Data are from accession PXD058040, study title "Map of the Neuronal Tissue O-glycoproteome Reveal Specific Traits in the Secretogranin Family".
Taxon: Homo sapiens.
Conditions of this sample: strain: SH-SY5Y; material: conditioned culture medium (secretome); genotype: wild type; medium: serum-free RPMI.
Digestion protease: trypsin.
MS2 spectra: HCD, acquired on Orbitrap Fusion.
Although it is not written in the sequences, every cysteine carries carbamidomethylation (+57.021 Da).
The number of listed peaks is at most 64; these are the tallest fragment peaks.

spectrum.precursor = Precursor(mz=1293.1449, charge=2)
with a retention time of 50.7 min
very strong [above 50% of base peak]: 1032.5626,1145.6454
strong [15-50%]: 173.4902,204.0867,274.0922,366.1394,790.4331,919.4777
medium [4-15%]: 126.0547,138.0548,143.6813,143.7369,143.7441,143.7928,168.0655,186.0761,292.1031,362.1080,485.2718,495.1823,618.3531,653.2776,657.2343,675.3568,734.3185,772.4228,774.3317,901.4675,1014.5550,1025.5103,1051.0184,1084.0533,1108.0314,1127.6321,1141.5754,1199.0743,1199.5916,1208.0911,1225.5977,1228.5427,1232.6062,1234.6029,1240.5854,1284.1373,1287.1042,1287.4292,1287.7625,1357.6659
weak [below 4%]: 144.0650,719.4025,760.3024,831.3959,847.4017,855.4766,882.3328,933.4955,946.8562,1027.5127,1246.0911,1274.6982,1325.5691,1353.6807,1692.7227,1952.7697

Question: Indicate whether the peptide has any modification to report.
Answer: No.

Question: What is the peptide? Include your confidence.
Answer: GISLNPEQWSQLKEQISDIDDAV
Probability: 99%

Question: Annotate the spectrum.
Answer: {"b5": 485.2718, "y7": 734.3185, "y8": 847.4017, "b9": 1025.5103, "b18²⁺": 1027.5127, "y18²⁺": 1051.0184, "b19²⁺": 1084.0533, "y19²⁺": 1108.0314, "b20²⁺": 1141.5754, "b21²⁺": 1199.0743, "y21-NH3²⁺": 1199.5916, "y21²⁺": 1208.0911, "b22-H2O²⁺": 1225.5977, "y11": 1232.6062, "b22²⁺": 1234.6029, "b11": 1240.5854, "p-H2O²⁺": 1284.1373, "b12": 1353.6807}

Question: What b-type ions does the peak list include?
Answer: b5, b9, b11, b12, b18, b19, b20, b21 and b22.